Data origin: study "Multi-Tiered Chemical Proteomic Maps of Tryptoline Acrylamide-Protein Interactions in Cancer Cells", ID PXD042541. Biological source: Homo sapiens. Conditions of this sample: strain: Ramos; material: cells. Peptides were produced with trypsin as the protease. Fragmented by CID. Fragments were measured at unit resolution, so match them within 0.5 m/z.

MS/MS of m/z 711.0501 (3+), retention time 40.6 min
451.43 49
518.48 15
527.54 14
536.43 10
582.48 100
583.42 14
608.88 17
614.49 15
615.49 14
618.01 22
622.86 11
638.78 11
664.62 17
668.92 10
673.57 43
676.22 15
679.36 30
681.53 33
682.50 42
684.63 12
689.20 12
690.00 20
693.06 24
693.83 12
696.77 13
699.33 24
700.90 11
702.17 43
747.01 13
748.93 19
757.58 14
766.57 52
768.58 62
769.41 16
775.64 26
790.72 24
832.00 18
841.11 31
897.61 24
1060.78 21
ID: YTDATSK(tmtpro)YESVMK(tmtpro)
Match confidence: 99%
PTMs: a TMTpro tag on K7 and a TMTpro tag on K13 | Formula: C82[13C]14H153N17[15N]4O30S | Monoisotopic mass: 2130.1164 Da | Backbone bonds with an ion: 8 of 12 | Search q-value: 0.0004 | Species: Homo sapiens | Order not fixed by the main ion series: Y1-T5
What each peak is: 451.43 is y1 | 582.48 is y2 | 681.53 is y3 | 768.58 is y4 | 897.61 is y5 | 1060.78 is y6 | 747.01 is y7(2+) | 790.72 is y8(2+) | 536.43 is b7(2+) | 618.01 is b8(2+) | 682.50 is b9(2+) | 775.64 is b11(2+) | 608.88 is b8-H2O(2+) | 673.57 is b9-H2O(2+) | 766.57 is b11-H2O(2+) | 527.54 is b7-H2O(2+) or y8(3+) | 832.00 is b12-H2O(2+) or y9-H2O(2+) | 841.11 is y9(2+) or b12(2+) | 583.42 is y2 iso1 | 769.41 is y4 iso1